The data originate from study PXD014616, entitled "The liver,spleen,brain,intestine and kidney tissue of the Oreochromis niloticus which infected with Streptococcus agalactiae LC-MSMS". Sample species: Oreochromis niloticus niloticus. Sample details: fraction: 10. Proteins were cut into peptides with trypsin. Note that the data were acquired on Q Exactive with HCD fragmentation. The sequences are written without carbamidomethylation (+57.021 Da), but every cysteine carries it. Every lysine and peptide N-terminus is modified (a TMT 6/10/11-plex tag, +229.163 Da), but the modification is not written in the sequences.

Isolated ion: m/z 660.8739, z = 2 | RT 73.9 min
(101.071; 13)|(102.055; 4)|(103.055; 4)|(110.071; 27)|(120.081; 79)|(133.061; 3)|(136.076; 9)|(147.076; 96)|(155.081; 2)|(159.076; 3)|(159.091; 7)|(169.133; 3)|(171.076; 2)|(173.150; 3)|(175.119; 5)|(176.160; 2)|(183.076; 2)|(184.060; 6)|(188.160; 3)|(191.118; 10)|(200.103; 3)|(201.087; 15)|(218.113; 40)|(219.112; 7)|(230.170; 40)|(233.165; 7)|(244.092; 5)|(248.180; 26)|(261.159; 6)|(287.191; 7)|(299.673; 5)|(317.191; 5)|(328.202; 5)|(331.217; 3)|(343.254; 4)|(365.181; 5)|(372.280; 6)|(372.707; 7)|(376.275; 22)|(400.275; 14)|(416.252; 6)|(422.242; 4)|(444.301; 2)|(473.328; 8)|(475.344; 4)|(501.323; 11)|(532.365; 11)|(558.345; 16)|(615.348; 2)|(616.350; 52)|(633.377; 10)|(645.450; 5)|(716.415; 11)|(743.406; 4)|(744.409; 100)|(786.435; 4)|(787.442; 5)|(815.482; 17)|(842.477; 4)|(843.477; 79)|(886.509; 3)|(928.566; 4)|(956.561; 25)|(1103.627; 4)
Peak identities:
147.076,y1+ +Q
218.113,y2+ +A
365.181,y3+ +F
287.191,b1+ +G
400.275,b2+ +I
501.323,b3+ +T
616.350,b4+ +D
744.409,b5+ +Q
843.477,b6+ +V
956.561,b7+ +I
1103.627,b8+ +F
200.103,y2-H2O+
201.087,y2-NH3+
372.280,a2+
473.328,a3+
716.415,a5+
815.482,a6+
928.566,a7+
191.118,int(FA-CO)
219.112,int(FA)
233.165,int(IF-CO)
244.092,int(DQ)
261.159,int(IF)
101.071,Imm-Q
120.081,Imm-F
230.170,intact tag
Match: GITDQVIFAQ
How sure: near certain
Not ruled out: nothing close
Formula: C57[13C]4H98N13[15N]O18 | Precursor mass error: +3.4 ppm | Matched intensity: 73% | Bonds covered: 9 of 9 | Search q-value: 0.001 | Source protein: Triosephosphate isomerase (TPI1, A0A669FC11) | Location: 136-145 | Protein's organism: Oreochromis niloticus | Observed mass: 1319.733 Da